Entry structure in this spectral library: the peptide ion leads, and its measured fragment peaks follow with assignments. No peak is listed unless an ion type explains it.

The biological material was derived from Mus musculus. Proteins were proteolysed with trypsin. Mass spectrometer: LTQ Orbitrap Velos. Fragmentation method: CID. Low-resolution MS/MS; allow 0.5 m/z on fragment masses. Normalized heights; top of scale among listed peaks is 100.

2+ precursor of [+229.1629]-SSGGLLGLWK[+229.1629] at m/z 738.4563
317.25:17 b1+
376.25:60 y1+ or a2+
461.31:13 b3+
518.30:26 b4+
562.35:100 y2+
631.38:97 b5+
632.31:14 b5+ iso1
675.47:30 y3+
729.49:68 prec-H2O++
732.42:69 y4+
744.49:26 b6+
801.46:64 b7+
845.55:54 y5+
914.53:83 b8+
915.46:15 b8+ iso1
958.55:14 y6+
1015.63:16 y7+
1072.64:35 y8+
1100.61:44 b9+
1159.67:36 y9+
Reliability: 0.99

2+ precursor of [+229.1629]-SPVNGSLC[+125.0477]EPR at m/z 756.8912
272.12:35 y2+
289.21:7 a1+
317.17:21 b1+
598.93:5 y10++
627.33:6 b4+
742.15:17 y5+
748.07:41 prec-H2O++
771.45:7 b6+
884.50:11 b7+
886.32:9 y7+
1000.52:8 y8+
1112.61:9 b8+
1196.51:73 y10+
1197.48:12 y10+ iso1
1213.54:7 a9+
1223.56:5 b9-H2O+
1241.52:100 b9+
1242.48:9 b9+ iso1
Reliability: 0.99

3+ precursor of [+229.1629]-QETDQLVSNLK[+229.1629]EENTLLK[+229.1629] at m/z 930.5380
703.37:47 y4+ or b4+
831.43:24 b5+
858.14:38 b11++
913.61:17 b12-H2O++
922.59:24 b12++
986.87:14 b13++
1043.37:24 b7+
1044.31:100 y14++ or b14++
1151.19:19 b16++
1152.63:16 y16++
Reliability: 0.99